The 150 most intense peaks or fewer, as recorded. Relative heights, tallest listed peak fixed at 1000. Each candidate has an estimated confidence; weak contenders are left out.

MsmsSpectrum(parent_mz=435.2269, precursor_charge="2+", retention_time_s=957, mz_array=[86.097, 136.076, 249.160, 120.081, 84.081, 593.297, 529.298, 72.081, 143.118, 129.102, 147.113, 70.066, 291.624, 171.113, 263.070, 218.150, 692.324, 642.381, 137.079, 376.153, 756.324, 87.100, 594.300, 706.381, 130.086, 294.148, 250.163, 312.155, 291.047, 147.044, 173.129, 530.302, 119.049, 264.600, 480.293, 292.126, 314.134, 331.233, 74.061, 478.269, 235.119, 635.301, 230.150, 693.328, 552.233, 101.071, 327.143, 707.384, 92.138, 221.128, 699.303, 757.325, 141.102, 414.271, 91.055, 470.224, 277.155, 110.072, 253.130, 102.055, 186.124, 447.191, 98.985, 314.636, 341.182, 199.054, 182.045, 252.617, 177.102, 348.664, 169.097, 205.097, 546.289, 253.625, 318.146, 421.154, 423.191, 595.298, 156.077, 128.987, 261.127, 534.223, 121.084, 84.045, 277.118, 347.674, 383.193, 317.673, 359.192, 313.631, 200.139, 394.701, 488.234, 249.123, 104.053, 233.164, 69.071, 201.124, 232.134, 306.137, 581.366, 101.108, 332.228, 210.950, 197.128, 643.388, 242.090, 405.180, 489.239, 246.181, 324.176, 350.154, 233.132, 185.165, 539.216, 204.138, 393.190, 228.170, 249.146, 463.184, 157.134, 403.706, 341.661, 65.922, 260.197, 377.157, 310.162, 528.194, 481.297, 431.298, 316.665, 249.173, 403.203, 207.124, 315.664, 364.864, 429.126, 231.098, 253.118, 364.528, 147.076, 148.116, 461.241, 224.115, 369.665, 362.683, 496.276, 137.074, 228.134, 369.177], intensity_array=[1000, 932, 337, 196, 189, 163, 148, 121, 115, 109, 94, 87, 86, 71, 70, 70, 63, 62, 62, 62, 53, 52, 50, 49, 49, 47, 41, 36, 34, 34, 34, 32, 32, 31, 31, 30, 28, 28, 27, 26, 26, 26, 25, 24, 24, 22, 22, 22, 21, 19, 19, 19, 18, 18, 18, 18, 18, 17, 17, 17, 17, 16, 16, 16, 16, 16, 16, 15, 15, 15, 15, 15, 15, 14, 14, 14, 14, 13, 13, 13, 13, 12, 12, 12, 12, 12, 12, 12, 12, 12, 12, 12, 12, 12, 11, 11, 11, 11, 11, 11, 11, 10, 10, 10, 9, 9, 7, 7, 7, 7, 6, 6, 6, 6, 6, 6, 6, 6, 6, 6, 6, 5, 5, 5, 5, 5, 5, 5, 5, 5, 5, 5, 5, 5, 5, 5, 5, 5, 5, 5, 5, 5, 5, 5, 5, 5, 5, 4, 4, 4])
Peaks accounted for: 86.097: Imm-L/I | 136.076: Imm-Y | 249.160: a2 | 84.081: Imm-K-NH3 | 593.297: y5 | 529.298: y5-CH4SO | 129.102: y1-H2O | 147.113: y1 | 263.070: int(DM(ox)) | 218.150: y2 | 642.381: y6-CH4SO | 137.079: Imm-Y M+1 | 376.153: int(IDM(ox)) | 87.100: Imm-L/I M+1 | 594.300: y5 M+1 | 706.381: y6 | 130.086: y1-NH3 | 250.163: a2 M+1 | 530.302: y5-CH4SO M+1 | 331.233: y3 | 478.269: y4 | 707.384: y6 M+1 | 414.271: y4-CH4SO | 277.155: b2 | 447.191: int(DM(ox)LA) | 595.298: y5 M+2 | 261.127: int(M(ox)L) | 200.139: y2-H2O | 104.053: Imm-M | 201.124: y2-NH3 | 101.108: Imm-K | 643.388: y6-CH4SO M+1 | 489.239: int(IDM(ox)L) | 233.132: int(M(ox)L-CO) | 539.216: b4 | 377.157: int(IDM(ox)) M+1 | 148.116: y1 M+1 | 461.241: y4-NH3
Proposed sequence: YIDM(ox)LAK, probability 99%
Modified residues: oxidation on M4
Calculated mass: 868.4364 Da
Error: +3.2 ppm
Cleavages seen: 6 of 6
Order not shown by the fragments: none

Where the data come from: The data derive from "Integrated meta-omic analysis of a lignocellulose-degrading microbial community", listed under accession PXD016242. Sample conditions: organism: SEM1b microbial consortium (Ruminiclostridium thermocellum, Coprothermobacter proteolyticus, Methanothermobacter thermautotrophicus and others); material: cells from culture; medium: spruce cellulose medium; time: 38 h. Proteolytic enzyme: trypsin. Note that the data were acquired on Q Exactive with HCD fragmentation.